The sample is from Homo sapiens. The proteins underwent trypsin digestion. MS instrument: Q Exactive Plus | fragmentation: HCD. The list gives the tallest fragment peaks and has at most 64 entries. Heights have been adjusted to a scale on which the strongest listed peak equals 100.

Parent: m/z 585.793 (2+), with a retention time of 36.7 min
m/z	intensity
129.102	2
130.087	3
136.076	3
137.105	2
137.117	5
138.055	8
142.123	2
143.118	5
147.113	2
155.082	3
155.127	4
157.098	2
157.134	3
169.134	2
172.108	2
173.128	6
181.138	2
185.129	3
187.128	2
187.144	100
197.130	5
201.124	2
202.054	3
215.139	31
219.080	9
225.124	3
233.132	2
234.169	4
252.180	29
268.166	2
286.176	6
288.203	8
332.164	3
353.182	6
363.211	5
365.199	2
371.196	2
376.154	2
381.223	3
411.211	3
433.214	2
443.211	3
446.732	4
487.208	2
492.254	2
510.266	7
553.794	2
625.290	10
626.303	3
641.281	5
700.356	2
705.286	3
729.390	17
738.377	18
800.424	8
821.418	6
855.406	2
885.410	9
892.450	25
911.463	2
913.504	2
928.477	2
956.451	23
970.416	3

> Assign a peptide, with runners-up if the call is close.
TLAM(ox)LDEEPK(+8)
Match probability: 0.99
Also possible: none close

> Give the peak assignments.
137.12 is y1-H2O, 155.13 is y1, 157.13 is internal LA-CO, 185.13 is internal LA, 187.14 is a2, 197.13 is b2-H2O, 215.14 is b2, 219.08 is internal AM(ox), 234.17 is y2-H2O, 252.18 is y2, 268.17 is b3-H2O, 286.18 is b3, 332.16 is internal LAM(ox), 363.21 is y3-H2O, 376.15 is internal M(ox)LD, 381.22 is y3, 411.21 is y7-CH4SO^2, 433.21 is b4, 443.21 is y7^2, 487.21 is internal LDEE, 492.25 is y4-H2O, 510.27 is y4, 553.79 is precursor-CH4SO^2, 625.29 is y5, 738.38 is y6, 821.42 is y7-CH4SO, 855.41 is b8-CH4SO, 885.41 is y7, 892.45 is y8-CH4SO, 956.45 is y8

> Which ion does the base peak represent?
The identity of the m/z 187.144 peak is a2: the first 2 residues (TL), charge 1+, minus CO.

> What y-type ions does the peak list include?
y1, y2, y3, y4, y5, y6, y7 and y8.

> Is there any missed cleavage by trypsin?
Missed sites: 0.

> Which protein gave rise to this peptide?
Replication factor C subunit 1 (RFC1, P35251), residues 228 to 237.